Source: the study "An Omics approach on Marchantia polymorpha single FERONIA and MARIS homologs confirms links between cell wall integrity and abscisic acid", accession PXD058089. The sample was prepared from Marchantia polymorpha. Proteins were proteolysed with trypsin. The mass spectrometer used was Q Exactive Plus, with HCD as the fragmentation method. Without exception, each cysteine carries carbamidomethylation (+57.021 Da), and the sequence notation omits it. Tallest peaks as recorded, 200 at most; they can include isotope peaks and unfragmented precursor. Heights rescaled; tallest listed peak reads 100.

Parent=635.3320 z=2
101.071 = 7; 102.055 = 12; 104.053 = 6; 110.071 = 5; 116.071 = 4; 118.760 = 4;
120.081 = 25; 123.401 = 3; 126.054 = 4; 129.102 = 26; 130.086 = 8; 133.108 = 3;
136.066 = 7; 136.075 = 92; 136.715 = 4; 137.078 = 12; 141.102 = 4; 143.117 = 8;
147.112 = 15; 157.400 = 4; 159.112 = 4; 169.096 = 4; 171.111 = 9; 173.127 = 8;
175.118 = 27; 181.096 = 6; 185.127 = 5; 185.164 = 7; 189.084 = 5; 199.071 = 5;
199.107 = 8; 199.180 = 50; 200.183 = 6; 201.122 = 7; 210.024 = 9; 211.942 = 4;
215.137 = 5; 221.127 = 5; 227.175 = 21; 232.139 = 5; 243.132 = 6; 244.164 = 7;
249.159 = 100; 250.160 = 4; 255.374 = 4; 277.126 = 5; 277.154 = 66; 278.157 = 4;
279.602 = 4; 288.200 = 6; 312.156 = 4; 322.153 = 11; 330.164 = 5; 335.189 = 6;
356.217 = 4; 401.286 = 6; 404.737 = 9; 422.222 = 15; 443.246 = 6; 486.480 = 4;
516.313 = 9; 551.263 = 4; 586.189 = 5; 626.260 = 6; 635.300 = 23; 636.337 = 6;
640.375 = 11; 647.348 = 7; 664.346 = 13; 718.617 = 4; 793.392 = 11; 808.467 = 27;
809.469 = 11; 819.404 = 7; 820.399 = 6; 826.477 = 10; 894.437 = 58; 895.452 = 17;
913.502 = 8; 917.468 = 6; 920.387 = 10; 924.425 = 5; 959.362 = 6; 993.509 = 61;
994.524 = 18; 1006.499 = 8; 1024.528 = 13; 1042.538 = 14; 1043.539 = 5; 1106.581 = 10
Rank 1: YLVTELESSTK (0.99)
Modified residues: none
Monoisotopic mass: 1268.6500 Da
Mass error: -0.4 ppm
Bond coverage: 9 of 10
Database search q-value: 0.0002
Neutral mass: 1268.649 Da
Order not shown by the fragments: S9-T10
Assignments: y1 at 147.11 | y3 at 335.19 | y4 at 422.22 | y5 at 551.26 | y6 at 664.35 | y7 at 793.39 | y8 at 894.44 | y9 at 993.51 | y10 at 1106.58 | b2 at 277.15 | y1-18 at 129.10 | y1-17 at 130.09 | b8-18 at 917.47 | a2 at 249.16 | VT-28 internal at 173.13 | ST internal at 189.08 | VT internal at 201.12 | EL-28 internal at 215.14 | EL internal at 243.13 | VTE-18 internal at 312.16 | VTE internal at 330.16 | LVTE internal at 443.25 | imm E at 102.06 | imm Y at 136.08 | imm Y iso1 at 137.08 | a2 iso1 at 250.16 | b2 iso1 at 278.16